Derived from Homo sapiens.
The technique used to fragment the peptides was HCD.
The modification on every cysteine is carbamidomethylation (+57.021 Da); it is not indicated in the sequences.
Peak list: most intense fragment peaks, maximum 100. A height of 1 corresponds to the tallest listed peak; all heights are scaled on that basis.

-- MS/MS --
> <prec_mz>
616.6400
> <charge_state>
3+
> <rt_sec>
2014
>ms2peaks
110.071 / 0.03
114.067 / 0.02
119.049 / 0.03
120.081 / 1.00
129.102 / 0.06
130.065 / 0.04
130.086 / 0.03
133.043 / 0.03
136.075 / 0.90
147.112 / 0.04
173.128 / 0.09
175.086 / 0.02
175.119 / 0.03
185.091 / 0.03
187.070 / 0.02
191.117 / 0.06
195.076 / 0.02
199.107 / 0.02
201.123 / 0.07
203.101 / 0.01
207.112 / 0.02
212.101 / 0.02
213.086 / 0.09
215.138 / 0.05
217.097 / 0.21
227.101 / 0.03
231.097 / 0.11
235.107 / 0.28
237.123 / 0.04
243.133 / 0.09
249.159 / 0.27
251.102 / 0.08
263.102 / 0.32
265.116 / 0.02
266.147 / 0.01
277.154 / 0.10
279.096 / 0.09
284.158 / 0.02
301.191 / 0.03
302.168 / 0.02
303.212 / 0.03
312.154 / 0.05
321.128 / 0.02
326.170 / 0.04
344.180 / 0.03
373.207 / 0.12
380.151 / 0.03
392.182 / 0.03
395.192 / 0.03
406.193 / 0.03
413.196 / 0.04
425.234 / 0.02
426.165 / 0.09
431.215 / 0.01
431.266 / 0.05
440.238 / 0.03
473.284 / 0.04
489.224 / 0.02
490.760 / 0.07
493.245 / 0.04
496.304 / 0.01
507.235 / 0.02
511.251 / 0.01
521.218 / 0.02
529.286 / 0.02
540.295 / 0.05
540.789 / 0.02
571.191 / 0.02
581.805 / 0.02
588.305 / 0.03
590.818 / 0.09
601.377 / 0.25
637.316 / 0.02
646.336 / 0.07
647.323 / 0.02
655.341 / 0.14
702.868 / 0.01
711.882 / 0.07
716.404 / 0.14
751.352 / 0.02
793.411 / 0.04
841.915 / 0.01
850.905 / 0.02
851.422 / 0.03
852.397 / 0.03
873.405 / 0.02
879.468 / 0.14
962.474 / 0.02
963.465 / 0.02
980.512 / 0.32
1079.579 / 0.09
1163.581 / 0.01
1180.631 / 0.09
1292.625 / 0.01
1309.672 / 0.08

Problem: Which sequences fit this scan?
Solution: FDYIETVTYDGIQRK
Certainty: high, 90%

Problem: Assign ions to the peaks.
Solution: 147.112 y1 | 303.212 y2 | 601.377 y5 | 301.191 y5^2 | 716.404 y6 | 879.468 y7 | 440.238 y7^2 | 980.512 y8 | 490.760 y8^2 | 1079.579 y9 | 540.295 y9^2 | 1180.631 y10 | 590.818 y10^2 | 1309.672 y11 | 655.341 y11^2 | 711.882 y12^2 | 793.411 y13^2 | 263.102 b2 | 426.165 b3 | 129.102 y1-18 | 130.086 y1-17 | 646.336 y11-18^2 | 841.915 y14-18^2 | 235.107 a2 | 173.128 internal-TV-28 | 201.123 internal-TV | 203.101 internal-ET-28 | 213.086 internal-ET-18 | 215.138 internal-IE-28 | 231.097 internal-ET | 237.123 internal-TY-28 | 243.133 internal-IE | 249.159 internal-YI-28 | 251.102 internal-DY-28 | 265.116 internal-TY | 277.154 internal-YI | 279.096 internal-DY | 284.158 internal-TVT-18 | 302.168 internal-TVT | 326.170 internal-IET-18 | 344.180 internal-IET | 392.182 internal-DYI | 406.193 internal-YIE | 431.215 internal-ETVT | 120.081 Imm-F | 136.075 Imm-Y